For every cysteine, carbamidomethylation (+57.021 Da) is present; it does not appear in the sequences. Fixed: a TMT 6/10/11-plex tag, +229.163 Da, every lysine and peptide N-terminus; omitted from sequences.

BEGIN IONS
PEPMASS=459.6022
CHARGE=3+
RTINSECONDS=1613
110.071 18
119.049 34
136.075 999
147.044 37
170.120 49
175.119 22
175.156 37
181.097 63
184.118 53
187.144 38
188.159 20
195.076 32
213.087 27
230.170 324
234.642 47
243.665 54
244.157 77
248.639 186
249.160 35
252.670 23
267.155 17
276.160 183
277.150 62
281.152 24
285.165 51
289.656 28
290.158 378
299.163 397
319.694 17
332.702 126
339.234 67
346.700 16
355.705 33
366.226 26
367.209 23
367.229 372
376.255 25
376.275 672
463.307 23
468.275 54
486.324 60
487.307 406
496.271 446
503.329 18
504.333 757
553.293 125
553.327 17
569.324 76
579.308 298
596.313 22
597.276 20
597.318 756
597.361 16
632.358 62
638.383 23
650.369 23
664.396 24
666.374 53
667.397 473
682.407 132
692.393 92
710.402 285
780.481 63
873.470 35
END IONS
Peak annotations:
376.28 y1
504.33 y2
252.67 y2++
667.40 y3
780.48 y4
367.23 b1
184.12 b1++
496.27 b2
248.64 b2++
597.32 b3
299.16 b3++
710.40 b4
355.71 b4++
873.47 b5
486.32 y2-H2O
487.31 y2-NH3
244.16 y2-NH3++
650.37 y3-NH3
579.31 b3-H2O
290.16 b3-H2O++
692.39 b4-H2O
346.70 b4-H2O++
339.23 a1
468.28 a2
569.32 a3
682.41 a4
110.07 imm H
136.08 imm Y
230.17 cleaved tag
Assignment: HETLYQK - 0.99
Modified residues: only the fixed ones
Bonds covered: 6 of 6
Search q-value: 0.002
Neutral mass: 1375.785 Da
Termini: one end was not made by the enzyme
Stretches of unproven order: none

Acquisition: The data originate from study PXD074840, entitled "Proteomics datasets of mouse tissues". Species of origin: Mus musculus. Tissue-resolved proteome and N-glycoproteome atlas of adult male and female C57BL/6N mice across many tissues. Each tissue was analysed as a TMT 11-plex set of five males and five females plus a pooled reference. Sample conditions: strain: C57BL/6N; sex: male and female mixed in TMT set. Proteolytic enzyme: trypsin. Note that the data were acquired on Orbitrap Exploris 240 with HCD fragmentation.